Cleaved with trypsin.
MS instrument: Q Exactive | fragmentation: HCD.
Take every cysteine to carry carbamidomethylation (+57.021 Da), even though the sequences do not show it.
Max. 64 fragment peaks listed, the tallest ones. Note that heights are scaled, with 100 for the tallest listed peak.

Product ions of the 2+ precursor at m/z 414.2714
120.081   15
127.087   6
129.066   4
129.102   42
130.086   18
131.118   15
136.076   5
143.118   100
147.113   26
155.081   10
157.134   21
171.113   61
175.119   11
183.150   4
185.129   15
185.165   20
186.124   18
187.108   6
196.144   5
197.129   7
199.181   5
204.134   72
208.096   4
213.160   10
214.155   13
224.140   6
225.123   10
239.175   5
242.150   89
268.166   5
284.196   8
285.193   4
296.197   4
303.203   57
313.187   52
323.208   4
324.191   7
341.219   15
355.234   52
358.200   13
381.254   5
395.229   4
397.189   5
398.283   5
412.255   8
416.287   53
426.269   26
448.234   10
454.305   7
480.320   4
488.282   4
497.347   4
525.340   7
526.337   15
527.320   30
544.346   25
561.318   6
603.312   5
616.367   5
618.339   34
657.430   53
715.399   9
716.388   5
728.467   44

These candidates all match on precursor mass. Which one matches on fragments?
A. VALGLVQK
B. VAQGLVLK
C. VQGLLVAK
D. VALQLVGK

D, that is, VALQLVGK.

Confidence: almost certain
Fragment matches: 147.113 = y_1; 204.134 = y_2; 303.203 = y_3; 416.287 = y_4; 544.346 = y_5; 657.430 = y_6; 728.467 = y_7; 171.113 = b_2; 284.196 = b_3; 412.255 = b_4; 525.340 = b_5; 129.102 = y_1-H2O; 130.086 = y_1-NH3; 186.124 = y_2-H2O; 187.108 = y_2-NH3; 285.193 = y_3-H2O; 527.320 = y_5-NH3; 395.229 = b_4-NH3; 143.118 = a_2; 497.347 = a_5; 157.134 = int(AL-CO); 185.129 = int(AL); 185.165 = int(LV-CO); 213.160 = int(LV); 214.155 = int(LQ-CO); 242.150 = int(LQ); 313.187 = int(ALQ); 341.219 = int(QLV); 355.234 = int(LQL); 426.269 = int(ALQL); 454.305 = int(LQLV)
Apparently also in the isolation window: IPGIICR (2+), giving 175.119 = y_1; 268.166 = b_3; 448.234 = y_3; 561.318 = y_4; 618.339 = y_5